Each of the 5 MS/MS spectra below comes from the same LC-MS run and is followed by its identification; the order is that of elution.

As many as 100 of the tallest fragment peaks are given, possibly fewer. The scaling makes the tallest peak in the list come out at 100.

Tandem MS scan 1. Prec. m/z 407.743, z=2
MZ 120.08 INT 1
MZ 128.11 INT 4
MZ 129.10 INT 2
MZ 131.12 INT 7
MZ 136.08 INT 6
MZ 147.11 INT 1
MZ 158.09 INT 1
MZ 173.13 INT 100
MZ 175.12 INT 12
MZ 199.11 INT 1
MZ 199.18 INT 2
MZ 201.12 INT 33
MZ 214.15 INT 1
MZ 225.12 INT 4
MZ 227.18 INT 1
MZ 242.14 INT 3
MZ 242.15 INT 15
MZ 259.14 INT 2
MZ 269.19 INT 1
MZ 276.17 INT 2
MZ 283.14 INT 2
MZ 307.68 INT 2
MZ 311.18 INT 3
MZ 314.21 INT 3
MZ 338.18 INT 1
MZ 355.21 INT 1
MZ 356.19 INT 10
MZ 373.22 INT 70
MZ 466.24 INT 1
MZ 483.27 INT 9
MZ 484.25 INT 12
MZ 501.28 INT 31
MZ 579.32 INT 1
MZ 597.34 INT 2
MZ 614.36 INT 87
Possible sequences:
1. SIIQPTR - 99%
Identified fragments: 173.13 (a2), 614.36 (y5), 373.22 (y3), 201.12 (b2), 501.28 (y4), 242.15 (internal-IQ), 175.12 (y1), 484.25 (y4-NH3), 356.19 (y3-NH3), 483.27 (y4-H2O), 314.21 (b3), 242.14 (y4-H2O^2+), 307.68 (y5^2+), 597.34 (y5-NH3), 199.18 (internal-II-CO), 276.17 (y2), 259.14 (y2-NH3), 355.21 (y3-H2O), 199.11 (internal-PT), 158.09 (y1-NH3), 214.15 (internal-IQ-CO), 227.18 (internal-II)

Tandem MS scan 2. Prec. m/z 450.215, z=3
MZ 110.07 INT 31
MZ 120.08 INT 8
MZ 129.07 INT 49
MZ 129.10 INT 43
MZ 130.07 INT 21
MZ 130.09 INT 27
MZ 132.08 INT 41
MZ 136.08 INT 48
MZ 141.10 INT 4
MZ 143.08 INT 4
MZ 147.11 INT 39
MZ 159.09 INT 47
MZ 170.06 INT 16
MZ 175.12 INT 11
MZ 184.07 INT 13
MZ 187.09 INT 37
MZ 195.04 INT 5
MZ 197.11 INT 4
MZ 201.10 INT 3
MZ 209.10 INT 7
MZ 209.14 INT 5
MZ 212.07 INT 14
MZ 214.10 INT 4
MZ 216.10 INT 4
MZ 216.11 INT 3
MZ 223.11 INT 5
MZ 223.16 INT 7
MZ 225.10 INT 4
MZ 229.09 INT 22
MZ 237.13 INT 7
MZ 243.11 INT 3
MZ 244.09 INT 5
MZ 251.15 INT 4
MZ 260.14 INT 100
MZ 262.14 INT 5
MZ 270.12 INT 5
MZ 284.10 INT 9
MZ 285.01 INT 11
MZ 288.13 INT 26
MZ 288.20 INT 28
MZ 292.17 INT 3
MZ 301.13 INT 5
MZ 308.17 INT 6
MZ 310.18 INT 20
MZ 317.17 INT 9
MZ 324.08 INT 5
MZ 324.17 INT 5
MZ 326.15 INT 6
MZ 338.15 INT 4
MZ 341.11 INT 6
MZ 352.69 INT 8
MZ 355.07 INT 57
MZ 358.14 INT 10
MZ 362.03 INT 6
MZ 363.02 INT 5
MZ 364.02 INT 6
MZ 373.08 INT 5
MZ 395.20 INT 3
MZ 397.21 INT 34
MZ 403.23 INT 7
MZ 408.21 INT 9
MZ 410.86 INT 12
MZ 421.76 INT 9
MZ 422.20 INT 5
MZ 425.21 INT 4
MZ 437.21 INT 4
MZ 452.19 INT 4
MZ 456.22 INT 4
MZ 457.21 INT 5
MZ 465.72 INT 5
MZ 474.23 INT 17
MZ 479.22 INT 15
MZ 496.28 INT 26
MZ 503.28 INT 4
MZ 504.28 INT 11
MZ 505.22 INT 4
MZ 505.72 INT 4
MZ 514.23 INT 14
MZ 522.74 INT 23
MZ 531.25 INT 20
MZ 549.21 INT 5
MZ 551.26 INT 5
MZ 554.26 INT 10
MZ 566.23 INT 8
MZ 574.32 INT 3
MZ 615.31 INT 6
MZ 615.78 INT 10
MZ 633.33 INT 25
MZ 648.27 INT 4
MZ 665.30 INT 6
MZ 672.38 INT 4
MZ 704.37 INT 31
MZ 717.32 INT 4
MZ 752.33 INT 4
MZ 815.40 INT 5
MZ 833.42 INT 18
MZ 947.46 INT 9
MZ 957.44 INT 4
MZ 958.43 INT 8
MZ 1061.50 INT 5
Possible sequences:
1. TWNNEAHVSYK - 98%
Identified fragments: 260.14 (a2), 136.08 (imm(Y)), 159.09 (imm(W)), 129.10 (y1-H2O), 147.11 (y1), 397.21 (y3), 704.37 (y6), 110.07 (imm(H)), 130.09 (y1-NH3), 496.28 (y4), 288.13 (b2), 633.33 (y5), 522.74 (y9-NH3^2+), 229.09 (internal-NN), 531.25 (y9^2+), 310.18 (y2), 833.42 (y7), 474.23 (y8^2+), 615.78 (y10-NH3^2+), 358.14 (internal-NNE), 408.21 (y7-H2O^2+), 317.17 (y5^2+), 947.46 (y8), 352.69 (y6^2+), 237.13 (internal-HV), 209.10 (internal-AH), 308.17 (internal-AHV), 465.72 (y8-NH3^2+), 244.09 (internal-NE), 1061.50 (y9), 270.12 (b2-H2O), 324.17 (internal-HVS), 815.40 (y7-H2O), 301.13 (internal-WN), 209.14 (internal-HV-CO), 437.21 (internal-EAHV), 338.15 (internal-EAH), 216.10 (internal-NE-CO), 452.19 (internal-NEAH), 292.17 (y2-H2O), 395.20 (internal-AHVS), 201.10 (internal-NN-CO)

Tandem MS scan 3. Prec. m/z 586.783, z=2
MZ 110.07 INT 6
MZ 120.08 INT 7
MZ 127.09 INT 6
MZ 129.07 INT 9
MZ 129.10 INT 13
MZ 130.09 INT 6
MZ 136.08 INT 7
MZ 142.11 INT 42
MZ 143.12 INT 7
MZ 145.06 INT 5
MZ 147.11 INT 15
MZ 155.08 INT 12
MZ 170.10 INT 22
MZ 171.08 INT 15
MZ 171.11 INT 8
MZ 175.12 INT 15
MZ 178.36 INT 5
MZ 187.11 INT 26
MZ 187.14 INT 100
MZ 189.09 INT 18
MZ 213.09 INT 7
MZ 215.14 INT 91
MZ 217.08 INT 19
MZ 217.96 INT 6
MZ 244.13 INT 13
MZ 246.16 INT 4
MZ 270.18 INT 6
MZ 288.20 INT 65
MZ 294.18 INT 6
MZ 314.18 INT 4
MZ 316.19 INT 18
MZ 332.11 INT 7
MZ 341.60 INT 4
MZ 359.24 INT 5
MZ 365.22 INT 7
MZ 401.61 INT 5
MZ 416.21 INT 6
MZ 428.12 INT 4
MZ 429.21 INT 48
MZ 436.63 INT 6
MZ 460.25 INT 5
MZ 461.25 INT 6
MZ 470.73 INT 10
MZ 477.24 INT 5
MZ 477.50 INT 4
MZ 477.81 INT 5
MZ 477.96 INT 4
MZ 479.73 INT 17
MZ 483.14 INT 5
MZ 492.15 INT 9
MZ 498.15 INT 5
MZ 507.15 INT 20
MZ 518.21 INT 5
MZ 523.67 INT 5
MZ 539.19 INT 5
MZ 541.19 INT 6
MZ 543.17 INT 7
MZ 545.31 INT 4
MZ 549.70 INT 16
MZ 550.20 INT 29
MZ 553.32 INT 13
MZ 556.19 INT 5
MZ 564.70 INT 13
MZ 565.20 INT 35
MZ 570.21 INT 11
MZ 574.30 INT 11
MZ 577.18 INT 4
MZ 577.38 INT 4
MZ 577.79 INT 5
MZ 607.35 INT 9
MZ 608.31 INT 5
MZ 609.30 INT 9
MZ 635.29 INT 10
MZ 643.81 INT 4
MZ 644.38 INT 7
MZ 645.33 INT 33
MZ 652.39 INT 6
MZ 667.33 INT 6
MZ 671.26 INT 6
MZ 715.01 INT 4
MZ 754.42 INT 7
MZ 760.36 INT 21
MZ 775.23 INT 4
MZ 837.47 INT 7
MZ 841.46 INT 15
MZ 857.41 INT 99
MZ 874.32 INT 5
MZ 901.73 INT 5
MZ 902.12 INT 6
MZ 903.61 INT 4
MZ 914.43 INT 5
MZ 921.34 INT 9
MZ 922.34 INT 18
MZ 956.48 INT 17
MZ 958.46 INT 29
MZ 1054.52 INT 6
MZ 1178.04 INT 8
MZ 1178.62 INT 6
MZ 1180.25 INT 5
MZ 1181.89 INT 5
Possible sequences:
1. TDDSFK[+114.0429]AFK - 90%
Identified fragments: 217.08 (b2), 189.09 (a2), 956.48 (y7), 147.11 (y1), 841.46 (y6), 129.10 (y1-H2O), 607.35 (y4), 332.11 (b3), 365.22 (y3), 754.42 (y5), 120.08 (imm(F)), 294.18 (y2), 130.09 (y1-NH3)
Likely also present: TLTPDANGDLR (2+, m/z 586.80): 175.12 (y1), 215.14 (b2), 288.20 (y2), 316.19 (b3), 460.25 (y4), 574.30 (y5), 645.33 (y6), 760.36 (y7), 857.41 (y8), 958.46 (y9)

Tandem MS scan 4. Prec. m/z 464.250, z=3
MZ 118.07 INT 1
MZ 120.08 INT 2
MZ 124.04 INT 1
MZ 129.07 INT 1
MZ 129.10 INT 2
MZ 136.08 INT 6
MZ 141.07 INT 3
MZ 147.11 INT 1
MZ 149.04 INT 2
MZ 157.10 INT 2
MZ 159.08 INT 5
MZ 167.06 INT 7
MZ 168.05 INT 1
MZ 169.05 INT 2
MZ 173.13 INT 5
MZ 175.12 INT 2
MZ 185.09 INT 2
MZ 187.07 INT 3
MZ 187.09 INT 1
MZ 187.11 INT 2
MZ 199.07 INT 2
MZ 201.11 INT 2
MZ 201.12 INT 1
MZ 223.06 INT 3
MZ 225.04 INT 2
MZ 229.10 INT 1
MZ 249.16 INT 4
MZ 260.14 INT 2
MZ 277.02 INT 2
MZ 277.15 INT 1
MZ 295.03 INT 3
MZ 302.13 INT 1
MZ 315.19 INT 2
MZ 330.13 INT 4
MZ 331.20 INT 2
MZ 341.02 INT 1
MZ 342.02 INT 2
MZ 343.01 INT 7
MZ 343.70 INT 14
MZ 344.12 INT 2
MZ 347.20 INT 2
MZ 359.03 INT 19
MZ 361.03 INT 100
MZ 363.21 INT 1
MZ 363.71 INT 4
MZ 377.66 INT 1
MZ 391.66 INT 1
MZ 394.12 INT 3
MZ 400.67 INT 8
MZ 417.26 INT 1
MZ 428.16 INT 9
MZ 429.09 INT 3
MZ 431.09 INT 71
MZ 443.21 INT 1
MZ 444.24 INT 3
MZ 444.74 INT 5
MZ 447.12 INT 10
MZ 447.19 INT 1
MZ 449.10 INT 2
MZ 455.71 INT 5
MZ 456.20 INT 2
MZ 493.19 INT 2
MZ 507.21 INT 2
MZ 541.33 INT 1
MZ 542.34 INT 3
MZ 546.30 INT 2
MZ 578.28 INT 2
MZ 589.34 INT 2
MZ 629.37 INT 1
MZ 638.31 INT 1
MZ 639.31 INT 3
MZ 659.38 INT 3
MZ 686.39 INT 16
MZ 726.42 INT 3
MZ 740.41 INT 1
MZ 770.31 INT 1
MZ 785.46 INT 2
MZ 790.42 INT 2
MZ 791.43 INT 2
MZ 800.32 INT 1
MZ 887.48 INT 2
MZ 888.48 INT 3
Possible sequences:
1. LYDDVVPK[+114.0429]TAR - 90%
Identified fragments: 686.39 (y5), 343.70 (y5^2+), 136.08 (imm(Y)), 249.16 (a2), 175.12 (y1), 347.20 (y3), 589.34 (y4), 507.21 (b4), 785.46 (y6), 277.15 (b2)

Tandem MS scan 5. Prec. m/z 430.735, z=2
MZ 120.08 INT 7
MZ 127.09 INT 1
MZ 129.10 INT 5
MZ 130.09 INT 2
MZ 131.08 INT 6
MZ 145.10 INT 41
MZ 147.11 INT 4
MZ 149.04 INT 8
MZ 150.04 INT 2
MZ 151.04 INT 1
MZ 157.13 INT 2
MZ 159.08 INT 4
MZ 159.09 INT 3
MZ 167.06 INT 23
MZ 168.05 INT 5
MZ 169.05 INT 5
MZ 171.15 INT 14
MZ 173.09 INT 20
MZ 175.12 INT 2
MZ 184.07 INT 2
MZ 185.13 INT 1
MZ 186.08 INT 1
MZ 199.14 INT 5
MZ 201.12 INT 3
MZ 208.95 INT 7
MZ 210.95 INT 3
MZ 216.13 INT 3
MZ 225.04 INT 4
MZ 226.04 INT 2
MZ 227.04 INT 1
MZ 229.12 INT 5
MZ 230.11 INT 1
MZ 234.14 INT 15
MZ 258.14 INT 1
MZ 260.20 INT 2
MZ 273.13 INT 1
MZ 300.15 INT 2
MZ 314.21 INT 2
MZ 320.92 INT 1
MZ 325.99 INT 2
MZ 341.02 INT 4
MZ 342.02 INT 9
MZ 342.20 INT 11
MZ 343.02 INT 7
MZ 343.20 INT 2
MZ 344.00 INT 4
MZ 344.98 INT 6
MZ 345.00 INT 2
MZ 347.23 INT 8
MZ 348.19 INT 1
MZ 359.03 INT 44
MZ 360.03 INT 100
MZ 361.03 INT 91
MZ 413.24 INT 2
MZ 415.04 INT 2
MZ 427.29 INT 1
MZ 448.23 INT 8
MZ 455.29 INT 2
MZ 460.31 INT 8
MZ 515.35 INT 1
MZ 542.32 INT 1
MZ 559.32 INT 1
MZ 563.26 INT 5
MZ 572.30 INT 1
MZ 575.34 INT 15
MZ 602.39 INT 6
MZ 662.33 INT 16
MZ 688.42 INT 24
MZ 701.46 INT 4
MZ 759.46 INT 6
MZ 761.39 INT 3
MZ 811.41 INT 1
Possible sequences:
1. VVVDWSR - 90%
Identified fragments: 662.33 (y5), 171.15 (a2), 448.23 (y3), 199.14 (b2), 563.26 (y4), 159.09 (imm(W)), 761.39 (y6), 175.12 (y1), 413.24 (b4)
Likely also present: TAIDIISK (2+, m/z 430.76): 147.11 (y1), 173.09 (b2), 234.14 (y2), 347.23 (y3), 460.31 (y4), 575.34 (y5), 688.42 (y6), 759.46 (y7)

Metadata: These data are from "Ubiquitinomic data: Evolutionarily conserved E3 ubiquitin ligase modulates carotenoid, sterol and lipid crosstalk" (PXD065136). Sample species: Phaffia rhodozyma. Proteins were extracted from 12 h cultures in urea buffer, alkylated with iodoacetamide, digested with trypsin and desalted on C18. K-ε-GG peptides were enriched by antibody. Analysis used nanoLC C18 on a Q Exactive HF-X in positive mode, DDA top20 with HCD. Digested with trypsin. Fragmentation: HCD; instrument: Q Exactive HF-X.